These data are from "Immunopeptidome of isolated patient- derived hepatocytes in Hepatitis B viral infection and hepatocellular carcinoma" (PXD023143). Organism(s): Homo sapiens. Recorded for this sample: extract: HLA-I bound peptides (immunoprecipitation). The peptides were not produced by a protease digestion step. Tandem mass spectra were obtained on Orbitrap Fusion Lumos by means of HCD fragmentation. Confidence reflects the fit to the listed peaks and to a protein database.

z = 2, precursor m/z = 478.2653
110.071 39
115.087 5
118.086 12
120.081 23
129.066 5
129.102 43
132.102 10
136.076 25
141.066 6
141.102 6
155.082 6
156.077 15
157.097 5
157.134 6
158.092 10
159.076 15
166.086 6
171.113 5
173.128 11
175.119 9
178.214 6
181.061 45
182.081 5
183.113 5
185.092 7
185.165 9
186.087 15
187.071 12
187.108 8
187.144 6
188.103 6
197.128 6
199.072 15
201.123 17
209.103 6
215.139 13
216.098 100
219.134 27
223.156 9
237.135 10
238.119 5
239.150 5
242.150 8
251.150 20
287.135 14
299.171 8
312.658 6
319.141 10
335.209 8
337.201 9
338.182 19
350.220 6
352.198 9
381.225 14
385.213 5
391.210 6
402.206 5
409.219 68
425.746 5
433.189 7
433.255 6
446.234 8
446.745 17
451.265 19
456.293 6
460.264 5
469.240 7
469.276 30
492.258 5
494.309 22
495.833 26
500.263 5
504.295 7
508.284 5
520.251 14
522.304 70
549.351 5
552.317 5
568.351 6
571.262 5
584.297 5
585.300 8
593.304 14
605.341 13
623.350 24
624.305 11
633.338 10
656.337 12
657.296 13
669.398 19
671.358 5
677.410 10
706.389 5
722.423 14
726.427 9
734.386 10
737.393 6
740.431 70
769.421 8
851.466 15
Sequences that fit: {"SQATVHITV": "99%"}
Theoretical neutral mass: 954.5134 Da | Bond coverage: 7 of 8 | Protein: Protocadherin Fat 4 (FAT4, Q6V0I7) | Residues: 3071-3079 | Precursor neutral mass: 954.516 Da
Fragment matches: imm H at 110.071, y1 at 118.086, a2 at 188.103, b2-NH3 at 199.072, y2-H2O at 201.123, b2 at 216.098, y2 at 219.134, b3 at 287.135, b6++ at 312.658, int TVH at 338.182, int VHI at 350.220, int HIT at 352.198, int ATVH at 409.219, y8-H2O++ at 425.746, y4-H2O at 451.265, b5-H2O at 469.240, y4 at 469.276, y5 at 568.351, b6 at 624.305, y6 at 669.398, y7-H2O at 722.423, b7 at 737.393, y7 at 740.431, y8-NH3 at 851.466